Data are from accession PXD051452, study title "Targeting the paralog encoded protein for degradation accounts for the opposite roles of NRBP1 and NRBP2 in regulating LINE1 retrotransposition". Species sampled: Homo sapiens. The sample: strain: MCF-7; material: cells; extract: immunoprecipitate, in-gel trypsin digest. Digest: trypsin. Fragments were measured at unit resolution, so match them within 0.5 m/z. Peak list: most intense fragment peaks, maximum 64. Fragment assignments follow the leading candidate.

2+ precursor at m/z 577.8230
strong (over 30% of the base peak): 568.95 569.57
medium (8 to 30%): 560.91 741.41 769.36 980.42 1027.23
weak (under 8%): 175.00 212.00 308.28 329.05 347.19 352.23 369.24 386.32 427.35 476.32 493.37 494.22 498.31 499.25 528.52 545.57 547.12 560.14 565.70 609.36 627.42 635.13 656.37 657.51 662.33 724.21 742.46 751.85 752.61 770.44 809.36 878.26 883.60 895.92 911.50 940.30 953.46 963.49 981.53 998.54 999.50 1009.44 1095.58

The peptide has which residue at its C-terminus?
Residue: arginine (R).

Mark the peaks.
175.00 y1, 499.25 y4, 741.41 y6, 998.54 y9, 528.52 b5, 656.37 b6, 769.36 b7, 980.42 b9, 369.24 y3-NH3, 609.36 y5-H2O, 568.95 parent-H2O++, 657.51 b6 M+1, 742.46 y6 M+1, 770.44 b7 M+1, 999.50 y9 M+1

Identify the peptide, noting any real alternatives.
1. RSGLNQIPNR: 99%

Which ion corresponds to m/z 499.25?
You are looking at y4 at m/z 499.25, which corresponds to the last 4 residues (IPNR), charge 1+.

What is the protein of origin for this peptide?
Pre-mRNA-processing-splicing factor 8 (PRPF8, Q6P2Q9), residues 1523 to 1532.

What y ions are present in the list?
y1, y4, y6 and y9.

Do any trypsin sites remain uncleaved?
1: after R1.